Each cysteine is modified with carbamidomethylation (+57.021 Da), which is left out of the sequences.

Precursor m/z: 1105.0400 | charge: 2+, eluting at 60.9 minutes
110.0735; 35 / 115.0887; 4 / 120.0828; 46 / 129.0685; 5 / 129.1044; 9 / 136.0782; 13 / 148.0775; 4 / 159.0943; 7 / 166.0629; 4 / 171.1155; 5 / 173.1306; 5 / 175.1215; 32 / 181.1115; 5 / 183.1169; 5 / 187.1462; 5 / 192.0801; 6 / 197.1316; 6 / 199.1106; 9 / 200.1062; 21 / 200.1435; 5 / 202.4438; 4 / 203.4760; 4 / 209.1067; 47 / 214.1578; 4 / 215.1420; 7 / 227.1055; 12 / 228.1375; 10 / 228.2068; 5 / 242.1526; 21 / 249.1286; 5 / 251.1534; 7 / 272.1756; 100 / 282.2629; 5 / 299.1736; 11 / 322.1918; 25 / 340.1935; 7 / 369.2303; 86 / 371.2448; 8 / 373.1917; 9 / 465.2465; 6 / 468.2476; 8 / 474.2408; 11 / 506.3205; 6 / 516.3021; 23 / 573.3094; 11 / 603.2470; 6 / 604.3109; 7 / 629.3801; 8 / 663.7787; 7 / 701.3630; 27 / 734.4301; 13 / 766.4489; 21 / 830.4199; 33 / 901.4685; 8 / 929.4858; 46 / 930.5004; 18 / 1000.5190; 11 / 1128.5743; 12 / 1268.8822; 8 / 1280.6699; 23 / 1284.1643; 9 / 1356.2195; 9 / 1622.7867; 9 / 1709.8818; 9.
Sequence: [Gln->pyro-Glu]-QLQFSNDIYSTYHLFPPR - 90%
Precursor mass error: +0.7 ppm | Matched intensity: 45% | Backbone bonds with an ion: 8 of 17 | Organism: Homo sapiens | Measured neutral mass: 2208.065 Da
Labelled peaks: 110.0735 (immonium H), 120.0828 (immonium F), 136.0782 (immonium Y), 175.1215 (y1), 197.1316 (a2), 214.1578 (int. LQ-CO), 242.1526 (int. LQ), 251.1534 (int. HL), 272.1756 (y2), 369.2303 (y3), 516.3021 (y4), 629.3801 (y5), 766.4489 (y6), 1280.6699 (y10), 1709.8818 (y14)

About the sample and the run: The specimen is from Homo sapiens. The fragmentation method was HCD.